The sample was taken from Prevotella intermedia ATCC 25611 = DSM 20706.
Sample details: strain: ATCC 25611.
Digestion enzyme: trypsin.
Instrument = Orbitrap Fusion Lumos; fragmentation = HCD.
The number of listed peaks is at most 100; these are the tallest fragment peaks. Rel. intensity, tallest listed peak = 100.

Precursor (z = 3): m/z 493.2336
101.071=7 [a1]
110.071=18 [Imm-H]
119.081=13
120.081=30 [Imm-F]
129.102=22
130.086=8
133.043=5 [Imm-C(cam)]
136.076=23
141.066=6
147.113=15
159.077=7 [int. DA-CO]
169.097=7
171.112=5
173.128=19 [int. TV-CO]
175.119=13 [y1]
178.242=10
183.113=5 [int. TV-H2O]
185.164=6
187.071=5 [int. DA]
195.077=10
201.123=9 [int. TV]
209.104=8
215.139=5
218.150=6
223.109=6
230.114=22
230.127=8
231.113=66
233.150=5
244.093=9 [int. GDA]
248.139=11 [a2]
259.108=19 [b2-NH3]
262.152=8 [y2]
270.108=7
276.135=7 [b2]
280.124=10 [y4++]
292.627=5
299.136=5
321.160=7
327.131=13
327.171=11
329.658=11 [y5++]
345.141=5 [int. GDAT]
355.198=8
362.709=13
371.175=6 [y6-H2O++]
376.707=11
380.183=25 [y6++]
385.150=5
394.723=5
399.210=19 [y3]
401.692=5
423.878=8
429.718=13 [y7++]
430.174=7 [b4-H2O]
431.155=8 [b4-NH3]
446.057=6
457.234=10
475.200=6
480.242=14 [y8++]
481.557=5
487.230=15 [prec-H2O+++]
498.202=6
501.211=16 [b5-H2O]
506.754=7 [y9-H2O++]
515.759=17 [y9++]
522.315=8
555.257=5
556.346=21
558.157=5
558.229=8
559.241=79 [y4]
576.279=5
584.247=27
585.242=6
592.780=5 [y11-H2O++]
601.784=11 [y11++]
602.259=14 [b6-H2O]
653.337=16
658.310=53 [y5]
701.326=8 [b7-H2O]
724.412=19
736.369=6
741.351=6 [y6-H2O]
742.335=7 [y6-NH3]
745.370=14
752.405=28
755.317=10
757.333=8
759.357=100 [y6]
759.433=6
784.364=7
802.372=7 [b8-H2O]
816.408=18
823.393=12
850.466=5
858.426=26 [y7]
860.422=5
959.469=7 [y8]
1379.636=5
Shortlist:
  QFGDATVTVC[+57.0215]HSR [99%]
Modified residues: carbamidomethylation on C10 | Formula: C61H96N20O21S | Monoisotopic mass: 1476.6780 Da | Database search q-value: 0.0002 | From protein: Bifunctional protein FolD (folD, A0A0S3UI34) | Position in protein: 183-195 | Observed mass: 1476.679 Da | Order taken from the database: Q1-F2, G3-D4